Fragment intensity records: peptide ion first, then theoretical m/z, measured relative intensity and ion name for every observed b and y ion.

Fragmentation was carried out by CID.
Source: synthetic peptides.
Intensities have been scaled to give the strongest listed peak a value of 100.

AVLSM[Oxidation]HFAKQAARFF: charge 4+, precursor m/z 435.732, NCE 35
166.086|1 <y1>
171.113|4 <b2>
235.132|1 <y3++>
284.197|1 <b3>
289.833|1 <y7+++>
313.155|1 <y2>
313.512|1 <y8+++>
328.165|1 <b6++>
334.513|1 <b9+++>
362.535|1 <y9+++>
370.198|1 <y6++>
371.229|1 <b4>
377.199|1 <b10+++>
400.878|1 <b11+++>
408.221|1 <y10+++>
424.557|1 <b12+++>
437.218|1 <b8++>
457.233|1 <y11+++>
469.256|1 <y3>
469.764|1 <y8++>
476.591|1 <b13+++>
501.266|1 <b9++>
518.264|3 <b5>
523.938|100 <y13+++>
540.293|1 <y4>
543.298|1 <y9++>
556.961|2 <y14+++>
565.295|1 <b10++>
611.330|1 <y5>
636.332|1 <b12++>
655.323|1 <b6>
685.345|1 <y11++>
714.382|1 <b13++>
728.861|1 <y12++>
739.389|1 <y6>
785.403|1 <y13++>
802.392|1 <b7>
867.484|1 <y7>
873.429|1 <b8>
938.521|1 <y8>

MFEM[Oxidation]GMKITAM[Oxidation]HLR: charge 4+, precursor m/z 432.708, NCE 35
142.425|2 <y3+++>
175.119|58 <y1>
191.437|3 <y4+++>
213.135|24 <y3++>
215.116|19 <y5+++>
279.116|64 <b2>
286.494|16 <y7+++>
286.652|16 <y4++>
288.203|20 <y2>
322.171|23 <y5++>
329.192|16 <y8+++>
372.695|27 <y6++>
372.872|27 <y9+++>
391.879|20 <y10+++>
408.159|39 <b3>
425.262|50 <y3>
436.179|3 <b7++>
440.891|46 <y11+++>
480.876|12 <b12+++>
493.284|17 <y8++>
518.571|11 <b13+++>
558.804|25 <y9++>
572.297|20 <y4>
578.764|12 <b10++>
587.315|75 <y10++>
612.216|12 <b5>
643.334|12 <y5>
652.281|5 <b11++>
660.833|100 <y11++>
720.811|2 <b12++>
725.354|16 <y12++>
743.256|4 <b6>
744.382|5 <y6>
777.353|1 <b13++>
798.888|1 <y13++>
857.466|1 <y7>
871.351|2 <b7>
984.435|1 <b8>
985.561|1 <y8>
1173.623|1 <y10>

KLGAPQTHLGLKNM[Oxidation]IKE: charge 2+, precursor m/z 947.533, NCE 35
276.155|2 <y2>
299.208|1 <b3>
370.245|5 <b4>
389.239|2 <y3>
417.235|1 <b8++>
467.298|1 <b5>
502.288|1 <b10++>
531.305|1 <y9++>
536.275|2 <y4>
558.830|1 <b11++>
595.356|2 <b6>
599.834|3 <y10++>
622.877|2 <b12++>
650.318|8 <y5>
650.358|8 <y11++>
696.404|6 <b7>
714.387|6 <y12++>
753.417|9 <b14++>
762.914|12 <y13++>
778.413|36 <y6>
798.432|7 <y14++>
809.958|46 <b15++>
826.943|17 <y15++>
833.463|17 <b8>
874.006|100 <b16++>
883.485|41 <y16++>
891.497|4 <y7>
948.518|1 <y8>
1003.568|5 <b10>
1061.602|7 <y9>
1116.652|14 <b11>
1198.661|4 <y10>
1244.747|20 <b12>
1299.709|5 <y11>
1358.790|4 <b13>
1427.767|1 <y12>
1505.826|1 <b14>
1524.820|15 <y13>
1595.857|1 <y14>
1618.910|4 <b15>
1652.879|1 <y15>
1765.963|1 <y16>

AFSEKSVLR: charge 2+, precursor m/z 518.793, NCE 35
175.119|7 <y1>
219.113|15 <b2>
237.655|1 <y4++>
282.145|1 <b5++>
288.203|14 <y2>
301.703|4 <y5++>
306.145|8 <b3>
366.224|2 <y6++>
375.195|1 <b7++>
387.271|9 <y3>
409.740|100 <y7++>
435.187|5 <b4>
474.303|65 <y4>
483.274|28 <y8++>
563.282|3 <b5>
602.398|45 <y5>
650.314|4 <b6>
731.441|27 <y6>
749.383|3 <b7>
818.473|68 <y7>
862.467|10 <b8>
965.541|1 <y8>

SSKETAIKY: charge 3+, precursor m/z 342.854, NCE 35
152.087|1 <b3++>
175.071|6 <b2>
182.081|10 <y1>
212.134|12 <y3++>
216.608|3 <b4++>
247.652|13 <y4++>
267.132|12 <b5++>
298.176|6 <y5++>
302.650|38 <b6++>
303.166|38 <b3>
310.176|15 <y2>
359.193|3 <b7++>
362.697|1 <y6++>
423.240|100 <b8++>
423.260|100 <y3>
426.745|26 <y7++>
432.209|14 <b4>
470.261|19 <y8++>
494.297|18 <y4>
533.257|9 <b5>
595.345|1 <y5>
604.294|6 <b6>
717.378|2 <b7>
724.388|1 <y6>

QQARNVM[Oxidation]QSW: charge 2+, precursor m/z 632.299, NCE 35
205.097|22 <y1>
257.124|6 <b2>
292.129|42 <y2>
328.162|2 <b3>
349.191|1 <b6++>
420.188|25 <y3>
422.708|8 <b7++>
484.263|6 <b4>
486.738|23 <b8++>
504.240|5 <y8++>
530.254|100 <b9++>
567.223|36 <y4>
568.269|9 <y9++>
598.306|3 <b5>
666.292|4 <y5>
697.374|24 <b6>
780.334|6 <y6>
844.409|34 <b7>
936.436|14 <y7>
972.468|21 <b8>
1007.473|21 <y8>
1059.500|5 <b9>
1135.531|1 <y9>